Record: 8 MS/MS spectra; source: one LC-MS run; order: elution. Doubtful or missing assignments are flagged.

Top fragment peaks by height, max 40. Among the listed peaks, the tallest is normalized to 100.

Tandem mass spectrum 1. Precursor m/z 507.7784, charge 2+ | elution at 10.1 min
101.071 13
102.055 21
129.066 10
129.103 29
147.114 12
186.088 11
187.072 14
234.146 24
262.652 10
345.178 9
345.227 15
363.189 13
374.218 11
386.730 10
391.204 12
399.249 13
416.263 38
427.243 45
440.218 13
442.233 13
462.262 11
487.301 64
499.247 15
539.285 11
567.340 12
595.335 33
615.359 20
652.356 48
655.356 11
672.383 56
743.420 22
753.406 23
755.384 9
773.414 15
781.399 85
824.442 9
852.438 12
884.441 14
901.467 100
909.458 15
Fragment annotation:
m/z 147.114: y1
m/z 234.146: y2
m/z 363.189: y3
m/z 462.262: y4
m/z 773.414: y7
m/z 901.467: y8
m/z 440.218: b4
m/z 129.103: y1-H2O
m/z 345.178: y3-H2O
m/z 884.441: y8-NH3
m/z 442.233: y8-H2O++
m/z 101.071: Imm-Q
m/z 102.055: Imm-E
ID: LQQ(-17.03)SLVESK (more likely than not, 65%) / LQ(-17.03)QSLVESK (less likely, 5%)
Positional isomers that this scan does not fully resolve.

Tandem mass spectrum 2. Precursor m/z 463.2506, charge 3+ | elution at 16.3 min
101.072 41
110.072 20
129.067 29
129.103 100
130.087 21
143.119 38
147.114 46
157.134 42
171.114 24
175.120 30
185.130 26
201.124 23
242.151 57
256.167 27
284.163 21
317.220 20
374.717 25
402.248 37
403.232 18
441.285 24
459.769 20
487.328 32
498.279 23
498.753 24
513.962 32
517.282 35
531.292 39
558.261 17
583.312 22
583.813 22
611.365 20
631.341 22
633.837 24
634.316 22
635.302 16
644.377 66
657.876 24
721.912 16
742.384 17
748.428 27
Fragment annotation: none
ID: unknown

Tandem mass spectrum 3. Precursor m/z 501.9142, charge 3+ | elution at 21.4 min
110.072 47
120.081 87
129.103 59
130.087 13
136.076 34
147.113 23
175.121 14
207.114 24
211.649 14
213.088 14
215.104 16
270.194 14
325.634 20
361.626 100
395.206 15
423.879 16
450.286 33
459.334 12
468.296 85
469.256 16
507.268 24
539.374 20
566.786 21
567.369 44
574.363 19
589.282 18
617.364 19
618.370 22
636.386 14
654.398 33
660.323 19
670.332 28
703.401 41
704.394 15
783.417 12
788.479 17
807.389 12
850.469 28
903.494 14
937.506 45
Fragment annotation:
m/z 175.121: y1
m/z 395.206: y3
m/z 589.282: y5
m/z 660.323: y6
m/z 807.389: y7
m/z 566.786: y10++
m/z 423.879: y11+++
m/z 207.114: a2
m/z 110.072: Imm-H
m/z 120.081: Imm-F
m/z 136.076: Imm-Y
ID: YAHPDLFAGHYGR (highly likely, 85%)
Chemical formula: C70H94N20O18; Source protein: Metallo-beta-lactamase super protein (DEACI_0683, A0A8S0WLJ8); Protein's organism: Acididesulfobacillus acetoxydans

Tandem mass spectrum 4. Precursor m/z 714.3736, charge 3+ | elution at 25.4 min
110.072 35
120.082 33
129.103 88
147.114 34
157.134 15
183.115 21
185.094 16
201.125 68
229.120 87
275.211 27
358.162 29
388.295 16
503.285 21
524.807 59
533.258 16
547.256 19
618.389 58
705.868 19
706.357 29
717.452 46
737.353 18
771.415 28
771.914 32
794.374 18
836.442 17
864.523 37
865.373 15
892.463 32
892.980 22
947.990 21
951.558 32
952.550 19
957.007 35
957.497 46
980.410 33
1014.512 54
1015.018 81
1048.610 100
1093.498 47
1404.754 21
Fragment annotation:
m/z 147.114: y1
m/z 275.211: y2
m/z 388.295: y3
m/z 618.389: y5
m/z 717.452: y6
m/z 864.523: y7
m/z 951.558: y8
m/z 1048.610: y9
m/z 524.807: y9++
m/z 1404.754: y12
m/z 771.415: y13++
m/z 957.007: y16++
m/z 1014.512: y17++
m/z 229.120: b2
m/z 358.162: b3
m/z 737.353: b6
m/z 794.374: b7
m/z 1093.498: b9
m/z 547.256: b9++
m/z 129.103: y1-H2O
m/z 947.990: y16-H2O++
m/z 201.125: a2
m/z 185.094: int. PS
m/z 110.072: Imm-H
m/z 120.082: Imm-F
m/z 771.914: y13++ 13C
m/z 1015.018: y17++ 13C
ID: LDELEHGPW(+15.99)PSFVTEIKK (more likely than not, 70%) / LDELEHGP(+15.99)WPSFVTEIKK (less likely, 5%)
Positional isomers that this scan does not fully resolve.

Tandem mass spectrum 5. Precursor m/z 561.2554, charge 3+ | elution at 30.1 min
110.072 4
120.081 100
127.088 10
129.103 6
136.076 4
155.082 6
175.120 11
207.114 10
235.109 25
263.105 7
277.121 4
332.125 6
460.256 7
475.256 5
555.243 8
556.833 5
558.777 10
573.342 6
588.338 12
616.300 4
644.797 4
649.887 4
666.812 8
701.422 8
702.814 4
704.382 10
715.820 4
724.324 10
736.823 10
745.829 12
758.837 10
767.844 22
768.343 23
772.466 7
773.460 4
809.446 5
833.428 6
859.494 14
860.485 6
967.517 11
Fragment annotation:
m/z 175.120: y1
m/z 558.777: y9++
m/z 666.812: y11++
m/z 724.324: y12++
m/z 767.844: y13++
m/z 235.109: b2
m/z 758.837: y13-H2O++
m/z 332.125: b3-H2O
m/z 207.114: a2
m/z 120.081: Imm-F
m/z 136.076: Imm-Y
m/z 768.343: y13++ 13C
ID: FSDTDLVSYAEIQR + a calcium ion in place of two protons (+37.947 Da) (site open) (less likely, 30%)

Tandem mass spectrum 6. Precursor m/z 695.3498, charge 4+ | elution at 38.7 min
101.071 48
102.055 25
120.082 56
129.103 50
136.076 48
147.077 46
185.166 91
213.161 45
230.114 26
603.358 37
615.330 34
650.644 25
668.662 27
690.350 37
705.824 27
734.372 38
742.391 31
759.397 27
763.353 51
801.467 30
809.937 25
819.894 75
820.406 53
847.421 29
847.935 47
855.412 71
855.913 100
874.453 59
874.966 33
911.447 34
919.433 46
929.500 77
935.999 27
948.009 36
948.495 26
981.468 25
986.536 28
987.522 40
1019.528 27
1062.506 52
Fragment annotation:
m/z 147.077: y1
m/z 763.353: y15++
m/z 819.894: y16++
m/z 855.412: y17++
m/z 1062.506: y21++
m/z 213.161: b2
m/z 185.166: a2
m/z 230.114: int. AAS
m/z 101.071: Imm-Q
m/z 855.913: y17++ 13C
ID: VLTQNVSAQQALDQAASKAQQALASAQ with a calcium ion in place of two protons (+37.947 Da) (unlocalised) (about even, 40%)

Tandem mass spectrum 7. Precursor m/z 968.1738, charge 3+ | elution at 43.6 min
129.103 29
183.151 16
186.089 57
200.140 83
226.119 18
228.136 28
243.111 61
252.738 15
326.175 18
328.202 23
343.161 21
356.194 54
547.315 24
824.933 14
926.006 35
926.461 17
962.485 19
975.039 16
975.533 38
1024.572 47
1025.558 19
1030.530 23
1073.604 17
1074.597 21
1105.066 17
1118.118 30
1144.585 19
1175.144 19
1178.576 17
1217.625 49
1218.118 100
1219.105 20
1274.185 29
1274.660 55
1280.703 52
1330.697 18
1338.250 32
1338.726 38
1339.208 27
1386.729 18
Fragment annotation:
m/z 547.315: y5
m/z 1073.604: y10
m/z 1105.066: y19++
m/z 1217.625: y21++
m/z 1274.185: y22++
m/z 1330.697: y23++
m/z 186.089: b2
m/z 243.111: b3
m/z 356.194: b4
m/z 129.103: y1-H2O
m/z 1386.729: y12-H2O
m/z 328.202: a4
m/z 962.485: p-NH3+++
m/z 1218.118: y21++ 13C
ID: NAGILPQSVLDDFKW(+15.99)EVANELGLTEK (less likely, 35%)

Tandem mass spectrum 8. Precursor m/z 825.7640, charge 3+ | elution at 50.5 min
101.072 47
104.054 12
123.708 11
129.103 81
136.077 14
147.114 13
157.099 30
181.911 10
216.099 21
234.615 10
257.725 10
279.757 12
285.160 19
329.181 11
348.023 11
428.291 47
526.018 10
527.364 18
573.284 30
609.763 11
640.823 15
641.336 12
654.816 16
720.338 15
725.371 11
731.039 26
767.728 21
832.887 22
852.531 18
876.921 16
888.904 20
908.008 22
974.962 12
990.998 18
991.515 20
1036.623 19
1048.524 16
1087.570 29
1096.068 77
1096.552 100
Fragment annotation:
m/z 147.114: y1
m/z 428.291: y4
m/z 527.364: y5
m/z 852.531: y8
m/z 1036.623: y10
m/z 990.998: y18++
m/z 1096.068: y20++
m/z 157.099: b2
m/z 285.160: b3
m/z 1087.570: y20-NH3++
m/z 129.103: a2
m/z 101.072: Imm-Q
m/z 104.054: Imm-M
m/z 136.077: Imm-Y
ID: GVQPLLDAVVDYMPSPLDVPAIK with a potassium ion in place of a proton (+37.956 Da) (unlocalised) (about even, 40%)

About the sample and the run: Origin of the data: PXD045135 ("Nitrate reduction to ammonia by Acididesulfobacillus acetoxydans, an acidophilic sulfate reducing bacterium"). Species of origin: Acididesulfobacillus acetoxydans. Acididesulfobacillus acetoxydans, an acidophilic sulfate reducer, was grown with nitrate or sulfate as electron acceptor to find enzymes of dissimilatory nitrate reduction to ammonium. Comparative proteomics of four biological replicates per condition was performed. Conditions of this sample: strain: DSM 29876; material: cells; medium: anoxic basal medium with glycerol and yeast extract; time: mid-exponential phase; treatment: nitrate as electron acceptor (20 mM nitrate). Digested with trypsin. The instrument in this experiment was Orbitrap Exploris 480; ions were fragmented by HCD.